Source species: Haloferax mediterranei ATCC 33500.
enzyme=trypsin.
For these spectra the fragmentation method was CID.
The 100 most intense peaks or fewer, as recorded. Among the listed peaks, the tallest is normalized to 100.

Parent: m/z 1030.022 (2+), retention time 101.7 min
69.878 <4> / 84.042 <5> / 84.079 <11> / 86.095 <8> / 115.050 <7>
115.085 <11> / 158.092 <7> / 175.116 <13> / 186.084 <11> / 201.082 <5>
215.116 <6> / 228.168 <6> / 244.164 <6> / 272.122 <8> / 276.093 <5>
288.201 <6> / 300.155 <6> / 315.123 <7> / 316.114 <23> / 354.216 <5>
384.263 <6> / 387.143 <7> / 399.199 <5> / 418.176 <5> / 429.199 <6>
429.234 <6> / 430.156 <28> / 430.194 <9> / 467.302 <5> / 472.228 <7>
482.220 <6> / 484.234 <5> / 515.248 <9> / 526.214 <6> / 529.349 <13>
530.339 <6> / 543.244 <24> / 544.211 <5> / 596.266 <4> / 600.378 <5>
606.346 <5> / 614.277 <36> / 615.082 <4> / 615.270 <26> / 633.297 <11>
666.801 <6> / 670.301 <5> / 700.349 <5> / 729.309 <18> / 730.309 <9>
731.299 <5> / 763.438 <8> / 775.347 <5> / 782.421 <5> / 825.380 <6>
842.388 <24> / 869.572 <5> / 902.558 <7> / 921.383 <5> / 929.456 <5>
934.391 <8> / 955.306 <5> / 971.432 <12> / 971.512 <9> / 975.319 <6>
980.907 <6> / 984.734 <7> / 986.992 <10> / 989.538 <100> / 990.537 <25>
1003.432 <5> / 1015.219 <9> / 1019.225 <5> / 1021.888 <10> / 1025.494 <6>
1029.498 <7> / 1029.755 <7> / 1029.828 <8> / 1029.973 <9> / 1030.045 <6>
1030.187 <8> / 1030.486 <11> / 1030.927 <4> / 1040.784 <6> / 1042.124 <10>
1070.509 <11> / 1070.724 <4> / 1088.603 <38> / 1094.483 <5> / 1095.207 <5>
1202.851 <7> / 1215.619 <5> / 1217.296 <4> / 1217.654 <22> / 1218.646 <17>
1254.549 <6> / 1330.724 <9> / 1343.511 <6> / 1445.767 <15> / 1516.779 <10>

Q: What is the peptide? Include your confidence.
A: [+43.0058]-AAEDLADIEVPEYAQIIR
P(correct): 0.85

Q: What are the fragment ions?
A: y8 989.54 | y9 1088.60 | b6 614.28 | b4 430.16 | y8 13C 990.54 | b8 842.39 | b5 543.24 | int(AED) 316.11 | y10 1217.65 | b7 729.31 | y12 1445.77 | y4 529.35 | y1 175.12 | b9 971.43 | b10 1070.51 | b2 186.08 | y13 1516.78 | a5 515.25 | b7 13C 730.31 | y11 1330.72 | y8-H2O 971.51 | y6 763.44 | imm. L/I 86.10 | b1 115.05 | b3 315.12 | a2 158.09 | y2 288.20 | int(AEDL) 429.20 | y3-NH3 384.26 | int(DLA) 300.16 | y5 600.38 | b6-H2O 596.27